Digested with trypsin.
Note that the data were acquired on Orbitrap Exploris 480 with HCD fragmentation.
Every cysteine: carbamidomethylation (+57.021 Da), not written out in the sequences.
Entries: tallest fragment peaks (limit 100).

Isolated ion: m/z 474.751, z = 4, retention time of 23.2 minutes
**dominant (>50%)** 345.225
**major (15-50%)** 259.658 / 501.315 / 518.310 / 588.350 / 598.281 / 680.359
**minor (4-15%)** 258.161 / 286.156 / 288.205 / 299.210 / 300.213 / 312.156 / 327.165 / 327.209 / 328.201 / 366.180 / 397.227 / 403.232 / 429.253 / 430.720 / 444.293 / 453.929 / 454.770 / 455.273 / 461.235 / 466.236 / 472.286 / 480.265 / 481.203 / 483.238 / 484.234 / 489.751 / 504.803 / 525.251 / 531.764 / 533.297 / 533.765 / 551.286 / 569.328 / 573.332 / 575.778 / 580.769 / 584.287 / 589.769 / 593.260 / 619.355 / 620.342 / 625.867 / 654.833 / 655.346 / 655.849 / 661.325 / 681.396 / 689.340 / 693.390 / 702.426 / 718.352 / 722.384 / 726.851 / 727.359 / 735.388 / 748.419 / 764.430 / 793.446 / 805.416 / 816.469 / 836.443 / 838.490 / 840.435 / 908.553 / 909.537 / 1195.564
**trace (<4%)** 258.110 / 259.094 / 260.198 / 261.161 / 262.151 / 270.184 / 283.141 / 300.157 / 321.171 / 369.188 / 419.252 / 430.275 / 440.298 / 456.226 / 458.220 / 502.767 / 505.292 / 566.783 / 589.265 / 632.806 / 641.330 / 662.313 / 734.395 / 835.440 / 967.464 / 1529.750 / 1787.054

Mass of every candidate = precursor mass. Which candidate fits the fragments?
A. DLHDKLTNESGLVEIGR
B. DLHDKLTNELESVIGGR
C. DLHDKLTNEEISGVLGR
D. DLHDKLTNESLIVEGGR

Select C (DLHDKLTNEEISGVLGR). Number of matched b and y ions: 7 for A, 8 for B, 13 for C and 5 for D.

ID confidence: high, 98%
Identified fragments: {"328.201": "y3-NH3", "345.225": "y3", "366.180": "b3", "444.293": "y4", "480.265": "y9(2+)", "481.203": "b4", "501.315": "y5", "525.251": "b9-NH3(2+)", "533.765": "b9(2+)", "588.350": "y6", "589.769": "b10-NH3(2+)", "598.281": "b10(2+)", "654.833": "b11(2+)", "689.340": "b12-H2O(2+)", "718.352": "b13-NH3(2+)", "722.384": "b6", "726.851": "b13(2+)", "727.359": "b13(2+) 13C", "805.416": "b7-H2O", "1195.564": "b10"}
Looks chimeric with: GVIFEGSLK (2+, m/z 475.27): y2 260.198, b3 270.184, y5 533.297, y6 680.359, y7 793.446